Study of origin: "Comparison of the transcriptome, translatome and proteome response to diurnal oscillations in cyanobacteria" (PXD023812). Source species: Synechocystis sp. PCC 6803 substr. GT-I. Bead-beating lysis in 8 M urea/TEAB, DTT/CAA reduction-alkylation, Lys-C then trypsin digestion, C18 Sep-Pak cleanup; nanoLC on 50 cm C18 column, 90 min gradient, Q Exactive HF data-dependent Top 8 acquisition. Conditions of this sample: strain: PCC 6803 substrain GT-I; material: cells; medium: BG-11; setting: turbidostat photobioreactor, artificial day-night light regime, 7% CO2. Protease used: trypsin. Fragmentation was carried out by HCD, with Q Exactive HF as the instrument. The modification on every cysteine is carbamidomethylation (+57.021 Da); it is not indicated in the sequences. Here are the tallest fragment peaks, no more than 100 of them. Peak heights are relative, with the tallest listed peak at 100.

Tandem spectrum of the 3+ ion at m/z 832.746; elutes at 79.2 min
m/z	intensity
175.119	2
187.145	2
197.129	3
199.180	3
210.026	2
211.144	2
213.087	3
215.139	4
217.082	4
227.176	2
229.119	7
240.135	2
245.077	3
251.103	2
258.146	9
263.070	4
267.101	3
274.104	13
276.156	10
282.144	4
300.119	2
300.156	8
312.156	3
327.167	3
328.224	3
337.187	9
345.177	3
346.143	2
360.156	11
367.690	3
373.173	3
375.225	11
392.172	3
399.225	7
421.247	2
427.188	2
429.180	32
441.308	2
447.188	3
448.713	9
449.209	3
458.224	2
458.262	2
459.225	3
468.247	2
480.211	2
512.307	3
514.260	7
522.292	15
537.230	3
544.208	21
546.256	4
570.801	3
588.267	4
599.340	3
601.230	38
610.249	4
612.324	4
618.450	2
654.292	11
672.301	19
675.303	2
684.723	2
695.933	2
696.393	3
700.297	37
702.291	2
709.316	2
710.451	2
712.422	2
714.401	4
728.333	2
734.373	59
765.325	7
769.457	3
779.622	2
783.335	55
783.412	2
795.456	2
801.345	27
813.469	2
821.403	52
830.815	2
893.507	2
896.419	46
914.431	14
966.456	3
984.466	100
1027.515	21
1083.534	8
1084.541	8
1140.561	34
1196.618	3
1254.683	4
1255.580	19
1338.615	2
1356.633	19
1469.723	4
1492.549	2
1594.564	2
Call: [-17.0265]-QGLM[+15.9949]DGVTLLLTDGVYSPDFVEK (near certain)
PTMs: cyclisation to pyroglutamate on the N-terminus and oxidation on M4; Calculated monoisotopic mass: 2495.2142 Da; Source protein: Periplasmic binding protein of ABC transporter for natural amino acids (natB, Q55387); Position in protein: 286-308
Annotation: y8 984.466, y6 734.373, b8-H2O 783.335, y7 821.403, b9-H2O 896.419, b6 601.230, b7 700.297, y10 1140.561, b4 429.180, b8 801.345, b5 544.208, b10 1027.515, a7 672.301, y11 1255.580, y12 1356.633, y4 522.292, b9 914.431, int TDG 274.104, y3 375.225, int PDF 360.156, y2 276.156, y2-H2O 258.146, y9 isotope 1084.541, y9 1083.534, int VE 229.119, int PDFVE 588.267, int TL 215.139, int TD 217.082, b3 282.144, y13 1469.723, int M[+15.9949]D 263.070, int TL-H2O 197.129, int DGVT 373.173, int SPDF 447.188, int PDFV 459.225, y8-H2O 966.456, int TLL 328.224, int PD 213.087, y6(2+) 367.690, b6-CH4SO 537.230, int LL-CO 199.180, int LL 227.176, y12-H2O 1338.615, int TLLL 441.308, int YS 251.103, int SPD 300.119, b5-CH4SO 480.211, int TL-CO 187.145